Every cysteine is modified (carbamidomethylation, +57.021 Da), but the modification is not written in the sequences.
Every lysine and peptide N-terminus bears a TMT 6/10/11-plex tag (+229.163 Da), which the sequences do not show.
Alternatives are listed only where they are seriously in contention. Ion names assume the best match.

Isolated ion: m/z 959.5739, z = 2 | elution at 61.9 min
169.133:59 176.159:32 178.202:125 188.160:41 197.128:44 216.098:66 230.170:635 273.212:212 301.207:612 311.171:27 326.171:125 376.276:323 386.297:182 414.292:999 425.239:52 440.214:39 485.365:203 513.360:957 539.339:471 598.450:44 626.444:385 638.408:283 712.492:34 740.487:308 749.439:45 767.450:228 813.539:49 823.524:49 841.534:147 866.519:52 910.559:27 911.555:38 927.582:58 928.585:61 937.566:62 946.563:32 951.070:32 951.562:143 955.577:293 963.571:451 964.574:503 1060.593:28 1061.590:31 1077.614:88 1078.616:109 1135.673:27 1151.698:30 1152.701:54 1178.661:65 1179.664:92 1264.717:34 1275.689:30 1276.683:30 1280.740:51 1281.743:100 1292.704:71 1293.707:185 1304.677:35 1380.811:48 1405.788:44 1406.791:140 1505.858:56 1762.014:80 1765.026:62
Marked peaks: y1 +K at 376.276, y2 +Y at 539.339, y3 +V at 638.408, y4 +E at 767.450, y5 +V at 866.519, y6 +P at 963.571, y7 +N at 1077.614, y8 +T at 1178.661, y9 +N at 1292.704, y10 +I at 1405.788, b1 +A at 301.207, b2 +L at 414.292, b3 +V at 513.360, b4 +I at 626.444, b5 +N at 740.487, b6 +T at 841.534, b7 +N at 955.577, b9 +PV at 1151.698, b10 +E at 1280.740, y4-H2O at 749.439, y7-NH3 at 1060.593, y9-NH3 at 1275.689, b6-H2O at 823.524, b7-H2O at 937.566, a1 at 273.212, a2 at 386.297, a3 at 485.365, a4 at 598.450, a5 at 712.492, a6 at 813.539, a7 at 927.582, internal PV-CO at 169.133, internal PV at 197.128, internal NT at 216.098, internal NPV at 311.171, internal PVE at 326.171, internal PVEV at 425.239, internal NPVE at 440.214, cleaved tag at 230.170, a7 isotope at 928.585, y6 isotope at 964.574, y7-NH3 isotope at 1061.590, y7 isotope at 1078.616, y8 isotope at 1179.664, y9-NH3 isotope at 1276.683
Interpretation: ALVINTNPVEVYK - confident, 99%
Formula: C83[13C]8H150N18[15N]2O24; Calculated monoisotopic mass: 1917.1341 Da; Error: -0.4 ppm; Matched intensity: 87%; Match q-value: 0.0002; Protein: Ras GTPase-activating-like protein IQGAP2 (Iqgap2, Q3UQ44); Location: 997-1009; Protein's organism: Mus musculus; Neutral mass: 1917.133 Da; Residues the ladder does not order: none

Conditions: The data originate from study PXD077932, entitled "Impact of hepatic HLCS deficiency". The analysed material came from Mus musculus. Proteins were digested with trypsin. The fragmentation method was HCD, and the measurements were made on Orbitrap Fusion Lumos.